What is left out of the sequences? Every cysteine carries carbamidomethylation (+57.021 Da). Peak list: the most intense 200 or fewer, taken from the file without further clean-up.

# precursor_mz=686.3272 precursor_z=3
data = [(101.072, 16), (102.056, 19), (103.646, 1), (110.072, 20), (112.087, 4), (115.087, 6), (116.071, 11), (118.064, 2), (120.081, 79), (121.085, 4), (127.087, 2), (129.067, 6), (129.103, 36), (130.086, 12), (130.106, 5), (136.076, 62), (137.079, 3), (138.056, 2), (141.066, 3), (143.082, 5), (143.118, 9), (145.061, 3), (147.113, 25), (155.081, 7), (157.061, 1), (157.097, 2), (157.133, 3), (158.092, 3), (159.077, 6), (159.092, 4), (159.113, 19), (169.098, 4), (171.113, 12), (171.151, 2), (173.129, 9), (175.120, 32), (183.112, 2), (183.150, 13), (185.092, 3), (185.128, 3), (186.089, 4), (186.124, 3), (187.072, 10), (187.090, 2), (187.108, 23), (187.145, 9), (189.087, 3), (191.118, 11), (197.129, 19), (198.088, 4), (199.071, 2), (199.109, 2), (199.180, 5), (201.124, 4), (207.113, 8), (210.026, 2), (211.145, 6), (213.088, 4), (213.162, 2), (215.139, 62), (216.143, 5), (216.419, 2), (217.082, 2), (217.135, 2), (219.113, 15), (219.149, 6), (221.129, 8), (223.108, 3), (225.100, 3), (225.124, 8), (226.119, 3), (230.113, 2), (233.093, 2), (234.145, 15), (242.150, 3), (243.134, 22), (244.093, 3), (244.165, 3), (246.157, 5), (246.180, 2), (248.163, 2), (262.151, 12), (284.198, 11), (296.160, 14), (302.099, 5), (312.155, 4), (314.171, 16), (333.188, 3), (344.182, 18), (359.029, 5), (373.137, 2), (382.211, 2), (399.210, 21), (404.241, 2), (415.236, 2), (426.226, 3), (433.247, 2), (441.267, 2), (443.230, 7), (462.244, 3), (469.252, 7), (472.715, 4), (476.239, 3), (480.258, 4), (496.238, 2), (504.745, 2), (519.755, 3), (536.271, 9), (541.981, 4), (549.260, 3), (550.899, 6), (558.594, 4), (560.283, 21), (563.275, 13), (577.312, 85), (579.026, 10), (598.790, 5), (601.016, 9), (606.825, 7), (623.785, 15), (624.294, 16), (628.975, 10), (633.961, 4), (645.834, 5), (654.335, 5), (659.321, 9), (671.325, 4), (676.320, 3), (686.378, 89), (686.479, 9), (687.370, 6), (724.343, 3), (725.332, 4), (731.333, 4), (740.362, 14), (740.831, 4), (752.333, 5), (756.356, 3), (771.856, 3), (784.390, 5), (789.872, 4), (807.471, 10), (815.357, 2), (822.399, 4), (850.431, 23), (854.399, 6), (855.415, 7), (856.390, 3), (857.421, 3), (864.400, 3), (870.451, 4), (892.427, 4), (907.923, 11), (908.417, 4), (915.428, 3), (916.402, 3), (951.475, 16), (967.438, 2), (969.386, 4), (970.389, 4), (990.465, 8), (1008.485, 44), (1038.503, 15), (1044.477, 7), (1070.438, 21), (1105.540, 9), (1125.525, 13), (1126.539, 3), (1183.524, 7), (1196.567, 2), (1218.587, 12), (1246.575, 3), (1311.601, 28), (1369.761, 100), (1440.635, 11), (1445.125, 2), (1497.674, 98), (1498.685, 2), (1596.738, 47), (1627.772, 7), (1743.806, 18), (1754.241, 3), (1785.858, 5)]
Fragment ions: {"102.056": "a1", "110.072": "imm H", "112.087": "imm R-NH3", "120.081": "imm F", "121.085": "imm F 13C", "158.092": "y1-NH3", "175.120": "y1", "215.139": "a2", "216.143": "a2 13C", "225.124": "b2-H2O", "243.134": "b2", "262.151": "y2", "296.160": "b3-H2O", "302.099": "internal GED", "314.171": "b3", "373.137": "internal GEDA", "399.210": "y3", "443.230": "b4-H2O", "476.239": "y9++", "519.755": "y10++", "536.271": "y4", "563.275": "y11++", "598.790": "y12++", "740.831": "y15-NH3++", "789.872": "y16-H2O++", "850.431": "y8", "907.923": "y18++", "908.417": "y18++ 13C", "951.475": "y9", "1038.503": "y10", "1125.525": "y11", "1196.567": "y12", "1246.575": "b13-H2O", "1311.601": "y13", "1440.635": "y14", "1497.674": "y15", "1498.685": "y15 13C", "1596.738": "y16", "1743.806": "y17"}
ID: EIAFVGEDASSTGSGLHHSR, probability 0.99
PTMs: none
Elemental formula: C86H133N27O32
Theoretical neutral mass: 2055.9610 Da
Explained intensity: 35%
Bond coverage: 15 of 19
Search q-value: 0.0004
Organism: Trypanosoma brucei
Neutral mass: 2055.960 Da
Order not fixed by the main ion series: E1-I2, G13-L16

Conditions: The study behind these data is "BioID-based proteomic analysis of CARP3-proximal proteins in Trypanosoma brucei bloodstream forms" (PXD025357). Material from Trypanosoma brucei was analysed. The sample: material: cells; time: bloodstream form. Protease for the digest: trypsin. Acquired on Q Exactive. Note that fragments of known charge are reported as if singly charged.